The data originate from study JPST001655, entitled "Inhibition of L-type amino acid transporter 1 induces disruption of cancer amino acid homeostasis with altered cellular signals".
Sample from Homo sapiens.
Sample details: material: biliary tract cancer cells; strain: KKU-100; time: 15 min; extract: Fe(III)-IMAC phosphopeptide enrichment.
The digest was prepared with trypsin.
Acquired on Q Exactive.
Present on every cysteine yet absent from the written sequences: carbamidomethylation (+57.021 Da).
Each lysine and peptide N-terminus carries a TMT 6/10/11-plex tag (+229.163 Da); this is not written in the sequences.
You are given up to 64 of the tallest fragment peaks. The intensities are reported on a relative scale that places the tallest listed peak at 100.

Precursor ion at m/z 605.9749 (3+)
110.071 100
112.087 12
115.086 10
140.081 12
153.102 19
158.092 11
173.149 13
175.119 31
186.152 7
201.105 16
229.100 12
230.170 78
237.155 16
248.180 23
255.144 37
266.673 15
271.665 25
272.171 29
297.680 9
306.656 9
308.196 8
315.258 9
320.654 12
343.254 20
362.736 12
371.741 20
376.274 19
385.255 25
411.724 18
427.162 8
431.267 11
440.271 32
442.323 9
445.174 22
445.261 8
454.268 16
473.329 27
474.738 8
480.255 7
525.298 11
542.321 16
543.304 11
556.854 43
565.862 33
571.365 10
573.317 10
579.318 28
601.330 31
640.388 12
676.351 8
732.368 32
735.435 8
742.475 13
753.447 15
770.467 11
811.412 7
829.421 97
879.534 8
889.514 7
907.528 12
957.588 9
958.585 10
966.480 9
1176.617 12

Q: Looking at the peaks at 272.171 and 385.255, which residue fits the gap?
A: Spacing 113.084 -> leucine or isoleucine (L/I), residue mass 113.084.

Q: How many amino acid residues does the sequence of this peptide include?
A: 13 residues.

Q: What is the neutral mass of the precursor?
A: The expression (m/z − 1.00728) × 3 evaluates to 1814.903 Da.

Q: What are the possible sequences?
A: {"SRS(ph)PLHPMSEIPR": "highly likely, 95%"}

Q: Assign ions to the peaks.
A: Imm-H 110.071, Imm-R-NH3 112.087, y1-NH3 158.092, y1 175.119, internal PM-CO 201.105, internal PM 229.100, intact tag 230.170, b2^2 237.155, y2-NH3 255.144, b3-H3PO4^2 271.665, y2 272.171, b3^2 320.654, y3 385.255, internal PMSE 445.174, b6-H3PO4^2 445.261, y8-H2O^2 474.738, b3-H3PO4 542.321, prec-H3PO4^3 573.317, y5 601.330, y6 732.368, y7-H2O 811.412, y7 829.421, b6-H3PO4 889.514, y8 966.480, y10 1176.617

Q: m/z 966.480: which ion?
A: The ion at m/z 966.480 is y8, corresponding to the last 8 residues (HPMSEIPR), charge 1+.